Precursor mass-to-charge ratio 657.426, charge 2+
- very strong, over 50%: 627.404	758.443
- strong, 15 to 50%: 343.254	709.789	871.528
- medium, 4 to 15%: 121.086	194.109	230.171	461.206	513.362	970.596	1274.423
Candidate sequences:
1) [+229.1629]-LLGNMIVIVL - very likely
2) [+229.1629]-LLGNMLVIVL - long shot
The I/L forms fit the peaks equally well.
Chemical formula: C59[13C]4H113N12[15N]O14S | Explained intensity: 82% | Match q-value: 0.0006 | Precursor neutral mass: 1312.837 Da | Termini: one end was not made by the enzyme
Labelled peaks (best match):
627.404,b4
758.443,b5
871.528,b6
343.254,b1
230.171,tag ion
970.596,b7
513.362,b3

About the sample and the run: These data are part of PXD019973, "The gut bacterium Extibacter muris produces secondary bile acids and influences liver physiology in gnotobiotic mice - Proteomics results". The sample analysed here came from Mus musculus. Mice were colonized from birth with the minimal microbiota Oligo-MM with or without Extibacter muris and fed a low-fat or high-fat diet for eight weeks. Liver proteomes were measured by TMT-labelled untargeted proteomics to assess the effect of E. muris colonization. Experimental condition: material: liver. Digestion enzyme: trypsin. Mass spectrometer used: Q Exactive HF.